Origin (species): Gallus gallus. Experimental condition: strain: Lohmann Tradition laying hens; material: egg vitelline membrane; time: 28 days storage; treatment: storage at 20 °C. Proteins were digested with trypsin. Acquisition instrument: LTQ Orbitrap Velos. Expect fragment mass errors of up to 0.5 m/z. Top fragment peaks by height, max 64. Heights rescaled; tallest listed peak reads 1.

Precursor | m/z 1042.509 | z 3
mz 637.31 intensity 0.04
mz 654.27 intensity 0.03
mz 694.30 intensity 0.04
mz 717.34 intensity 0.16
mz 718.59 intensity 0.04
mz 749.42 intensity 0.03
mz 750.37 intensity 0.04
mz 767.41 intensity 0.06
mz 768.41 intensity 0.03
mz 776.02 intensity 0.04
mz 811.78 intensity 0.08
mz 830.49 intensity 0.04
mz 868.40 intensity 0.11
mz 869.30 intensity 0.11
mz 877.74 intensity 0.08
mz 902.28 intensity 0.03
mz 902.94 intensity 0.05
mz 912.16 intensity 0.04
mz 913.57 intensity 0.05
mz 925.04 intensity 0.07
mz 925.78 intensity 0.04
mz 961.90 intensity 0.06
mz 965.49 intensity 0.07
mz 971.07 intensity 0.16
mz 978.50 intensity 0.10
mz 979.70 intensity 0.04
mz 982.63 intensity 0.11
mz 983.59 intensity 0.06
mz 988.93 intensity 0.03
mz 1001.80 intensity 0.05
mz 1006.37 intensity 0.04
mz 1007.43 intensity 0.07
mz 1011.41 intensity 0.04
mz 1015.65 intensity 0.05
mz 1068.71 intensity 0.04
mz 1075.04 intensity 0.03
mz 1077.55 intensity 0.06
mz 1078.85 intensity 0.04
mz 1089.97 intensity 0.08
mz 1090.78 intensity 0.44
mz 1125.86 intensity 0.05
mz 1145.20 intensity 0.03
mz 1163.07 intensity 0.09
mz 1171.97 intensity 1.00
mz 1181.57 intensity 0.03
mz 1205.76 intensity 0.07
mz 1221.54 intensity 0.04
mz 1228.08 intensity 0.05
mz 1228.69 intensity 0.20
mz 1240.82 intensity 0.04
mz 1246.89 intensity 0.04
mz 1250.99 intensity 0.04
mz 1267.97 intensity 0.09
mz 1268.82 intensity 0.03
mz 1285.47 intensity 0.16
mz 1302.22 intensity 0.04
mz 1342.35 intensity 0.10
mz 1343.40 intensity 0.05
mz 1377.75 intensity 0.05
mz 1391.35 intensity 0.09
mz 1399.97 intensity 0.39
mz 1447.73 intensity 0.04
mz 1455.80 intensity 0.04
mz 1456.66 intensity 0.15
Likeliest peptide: SQLNNNIYSQDINAYNDAEKIGVELSGR
Conf.: 99%
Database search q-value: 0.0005 | Species: Gallus gallus | Neutral mass: 3124.505 Da | Order not fixed by the main ion series: S1-Q2, L3-N4, Y8-Q10, N13-K20, G22-R28
Ions assigned: 654.27 (b6-NH3), 717.34 (y7), 830.49 (y8), 868.40 (y16²⁺), 925.04 (y17²⁺), 971.07 (y26³⁺), 982.63 (y18²⁺), 1171.97 (y21²⁺), 1228.08 (y22²⁺), 1285.47 (y23²⁺), 1342.35 (y24²⁺), 1455.80 (y26²⁺)